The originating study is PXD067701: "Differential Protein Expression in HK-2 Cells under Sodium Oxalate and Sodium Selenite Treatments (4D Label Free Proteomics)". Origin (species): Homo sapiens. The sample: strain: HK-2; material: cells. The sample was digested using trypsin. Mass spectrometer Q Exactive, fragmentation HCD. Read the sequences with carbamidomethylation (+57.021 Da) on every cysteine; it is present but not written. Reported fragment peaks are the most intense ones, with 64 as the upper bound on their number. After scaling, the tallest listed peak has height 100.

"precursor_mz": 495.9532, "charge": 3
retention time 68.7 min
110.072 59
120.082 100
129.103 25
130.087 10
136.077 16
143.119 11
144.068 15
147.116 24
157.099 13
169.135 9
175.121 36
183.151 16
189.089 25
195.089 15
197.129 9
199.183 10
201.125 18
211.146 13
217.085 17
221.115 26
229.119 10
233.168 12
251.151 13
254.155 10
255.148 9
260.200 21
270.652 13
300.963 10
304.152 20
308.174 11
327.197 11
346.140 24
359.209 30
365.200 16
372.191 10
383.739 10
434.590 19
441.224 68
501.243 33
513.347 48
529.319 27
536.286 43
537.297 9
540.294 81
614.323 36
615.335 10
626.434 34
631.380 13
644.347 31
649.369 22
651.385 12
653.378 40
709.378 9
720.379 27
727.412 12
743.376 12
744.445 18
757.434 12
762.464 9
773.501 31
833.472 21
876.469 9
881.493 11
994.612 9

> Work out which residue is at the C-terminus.
R (arginine).

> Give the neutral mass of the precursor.
1484.838 Da, calculated as (m/z − 1.00728) × 3.

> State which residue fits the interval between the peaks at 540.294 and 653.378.
Taking the difference yields 113.084, in agreement with leucine or isoleucine (L/I), residue mass 113.084.

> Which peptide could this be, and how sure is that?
{"SPHGILDILVHER": "99%"}

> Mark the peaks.
175.12	y1
441.22	y3
221.12	y3^2+
540.29	y4
270.65	y4^2+
653.38	y5
327.20	y5^2+
383.74	y6^2+
881.49	y7
651.39	y11^2+
434.59	y11^3+
720.38	b7
833.47	b8
157.10	a2
308.17	int HGI
110.07	Imm-H